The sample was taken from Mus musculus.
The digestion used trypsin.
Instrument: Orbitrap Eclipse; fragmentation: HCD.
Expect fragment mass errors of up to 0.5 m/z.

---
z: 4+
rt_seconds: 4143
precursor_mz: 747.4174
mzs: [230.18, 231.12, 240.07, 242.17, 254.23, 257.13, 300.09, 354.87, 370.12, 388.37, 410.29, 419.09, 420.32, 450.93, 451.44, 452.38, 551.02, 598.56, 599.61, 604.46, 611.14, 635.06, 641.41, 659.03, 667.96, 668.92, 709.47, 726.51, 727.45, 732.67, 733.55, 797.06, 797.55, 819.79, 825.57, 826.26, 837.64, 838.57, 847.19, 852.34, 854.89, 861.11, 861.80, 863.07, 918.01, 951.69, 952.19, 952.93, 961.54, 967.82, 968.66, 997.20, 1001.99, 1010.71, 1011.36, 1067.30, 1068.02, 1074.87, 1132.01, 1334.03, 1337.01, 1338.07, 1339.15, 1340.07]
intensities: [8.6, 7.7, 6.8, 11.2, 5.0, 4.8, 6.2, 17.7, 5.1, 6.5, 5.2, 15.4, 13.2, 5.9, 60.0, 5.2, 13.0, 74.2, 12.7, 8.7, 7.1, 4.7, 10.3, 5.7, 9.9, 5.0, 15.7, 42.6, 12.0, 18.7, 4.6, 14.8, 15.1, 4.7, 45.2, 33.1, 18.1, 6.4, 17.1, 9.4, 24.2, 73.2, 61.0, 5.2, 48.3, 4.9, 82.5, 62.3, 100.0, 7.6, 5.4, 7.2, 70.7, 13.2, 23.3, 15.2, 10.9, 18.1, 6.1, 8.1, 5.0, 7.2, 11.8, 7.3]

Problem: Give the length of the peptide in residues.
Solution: Peptide length = 21 residues.

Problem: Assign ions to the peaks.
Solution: 451.44 = y1 +K(tmtpro), 598.56 = y2 +F, 300.09 = y2++, 726.51 = y3 +Q, 967.82 = y5 +LQ, 1338.07 = y9, 604.46 = b3 +(tmtpro)-AID, 611.14 = b8++, 667.96 = b9++ +N, 732.67 = b10++ +E, 797.06 = b11++ +E, 825.57 = b12++ +G, 861.11 = b13++ +A, 1010.71 = b16++ +LSV, 1067.30 = b17++ +L, 709.47 = y3-NH3, 837.64 = y4-NH3, 852.34 = b13-H2O++, 952.19 = b15-H2O++, 452.38 = y1 iso1, 599.61 = y2 iso1, 727.45 = y3 iso1, 838.57 = y4-NH3 iso1, 968.66 = y5 iso1

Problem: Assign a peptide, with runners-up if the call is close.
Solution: (tmtpro)-AIDALREFNEEGALSVLQQFK(tmtpro)
Conf.: very strong, 99%